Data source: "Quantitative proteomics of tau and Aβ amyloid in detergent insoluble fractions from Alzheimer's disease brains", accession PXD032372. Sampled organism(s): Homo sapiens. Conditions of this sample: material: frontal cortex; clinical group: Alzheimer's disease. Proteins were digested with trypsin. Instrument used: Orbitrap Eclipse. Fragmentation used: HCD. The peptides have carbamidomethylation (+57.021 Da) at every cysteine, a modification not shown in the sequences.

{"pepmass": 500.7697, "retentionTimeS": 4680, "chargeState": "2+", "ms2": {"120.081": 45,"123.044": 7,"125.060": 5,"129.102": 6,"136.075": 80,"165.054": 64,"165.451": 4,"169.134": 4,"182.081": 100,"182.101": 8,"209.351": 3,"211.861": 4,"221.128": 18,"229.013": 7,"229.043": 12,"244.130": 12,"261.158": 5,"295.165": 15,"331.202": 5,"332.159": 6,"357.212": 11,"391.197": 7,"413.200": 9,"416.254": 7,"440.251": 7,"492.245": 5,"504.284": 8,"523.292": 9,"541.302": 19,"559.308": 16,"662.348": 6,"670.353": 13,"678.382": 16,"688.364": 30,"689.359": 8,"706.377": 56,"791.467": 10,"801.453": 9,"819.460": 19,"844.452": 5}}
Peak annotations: immonium F (120.081); immonium Y (136.075); y1 (182.081); b2 (244.130); int FL (261.158); y2 (295.165); b3 (357.212); b4-18 (440.251); b5-18 (541.302); b5 (559.308); a6 (678.382); b6-18 (688.364); b6 (706.377); a7 (791.467); b7-18 (801.453); b7 (819.460)
Peptide call: KDLTTFLY - almost certain, 99%
PTMs: none
Calculated monoisotopic mass: 999.5277 Da
Matched intensity: 66%
Backbone bonds with an ion: 5 of 7
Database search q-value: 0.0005
Organism: Homo sapiens
Measured neutral mass: 999.525 Da
Termini: one end was not made by the enzyme